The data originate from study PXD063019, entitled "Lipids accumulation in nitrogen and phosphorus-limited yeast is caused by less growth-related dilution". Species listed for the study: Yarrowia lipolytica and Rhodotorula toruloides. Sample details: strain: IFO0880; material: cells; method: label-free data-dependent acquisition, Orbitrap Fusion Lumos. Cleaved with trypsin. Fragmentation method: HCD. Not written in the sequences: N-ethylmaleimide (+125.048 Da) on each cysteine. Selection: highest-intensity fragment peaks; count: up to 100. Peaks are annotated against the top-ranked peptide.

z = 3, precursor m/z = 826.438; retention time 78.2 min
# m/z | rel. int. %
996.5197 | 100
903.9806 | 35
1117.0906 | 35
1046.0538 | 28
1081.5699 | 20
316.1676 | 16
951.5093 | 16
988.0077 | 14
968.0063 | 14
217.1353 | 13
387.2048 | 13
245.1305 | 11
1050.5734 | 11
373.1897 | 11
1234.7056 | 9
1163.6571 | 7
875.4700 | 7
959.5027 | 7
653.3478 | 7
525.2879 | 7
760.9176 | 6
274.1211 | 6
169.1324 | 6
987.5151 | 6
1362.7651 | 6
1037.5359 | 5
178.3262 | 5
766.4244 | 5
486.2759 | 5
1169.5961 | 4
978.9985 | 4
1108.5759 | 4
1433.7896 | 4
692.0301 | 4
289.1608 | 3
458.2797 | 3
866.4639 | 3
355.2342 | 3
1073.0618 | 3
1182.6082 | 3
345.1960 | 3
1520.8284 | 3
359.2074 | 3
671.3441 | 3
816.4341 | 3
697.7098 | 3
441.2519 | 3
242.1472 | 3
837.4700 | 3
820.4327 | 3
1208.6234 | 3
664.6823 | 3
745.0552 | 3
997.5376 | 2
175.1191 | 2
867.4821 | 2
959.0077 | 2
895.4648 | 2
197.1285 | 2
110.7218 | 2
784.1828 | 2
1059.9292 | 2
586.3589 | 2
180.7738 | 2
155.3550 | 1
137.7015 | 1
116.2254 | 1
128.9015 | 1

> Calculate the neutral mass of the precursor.
Mass (neutral) 2476.292 Da, computed as (m/z − 1.00728) × 3.

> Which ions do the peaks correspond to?
175.1191 y1+ | 289.1608 y2+ | 525.2879 y4+ | 653.3478 y5+ | 766.4244 y6+ | 837.4700 y7+ | 951.5093 y8+ | 1050.5734 y9+ | 1163.6571 y10+ | 1234.7056 y11+ | 1362.7651 y12+ | 1433.7896 y13+ | 1520.8284 y14+ | 760.9176 y14++ | 875.4700 y16++ | 903.9806 y17++ | 968.0063 y18++ | 996.5197 y19++ | 1046.0538 y20++ | 1081.5699 y21++ | 1117.0906 y22++ | 1182.6082 y23++ | 245.1305 b2+ | 316.1676 b3+ | 387.2048 b4+ | 486.2759 b5+ | 671.3441 b7+ | 816.4341 y15-NH3++ | 866.4639 y16-H2O++ | 895.4648 y17-NH3++ | 959.0077 y18-H2O++ | 959.5027 y18-NH3++ | 987.5151 y19-H2O++ | 988.0077 y19-NH3++ | 1037.5359 y20-NH3++ | 1073.0618 y21-NH3++ | 1108.5759 y22-NH3++ | 217.1353 a2+ | 359.2074 a4+ | 458.2797 a5+ | 820.4327 precursor-H2O+++ | 242.1472 LQ internal | 274.1211 MAA internal | 373.1897 MAAV internal

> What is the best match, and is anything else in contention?
IMAAVGQGTQSAQALVNALQHVNR
Confidence: 99%

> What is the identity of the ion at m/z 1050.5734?
m/z 1050.5734 is due to y9+, that is, the last 9 residues (VNALQHVNR), charge 1+.

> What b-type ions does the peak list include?
b2, b3, b4, b5 and b7.

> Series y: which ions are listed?
y1, y2, y4, y5, y6, y7, y8, y9, y10, y11, y12, y13, y14, y16, y17, y18, y19, y20, y21, y22 and y23.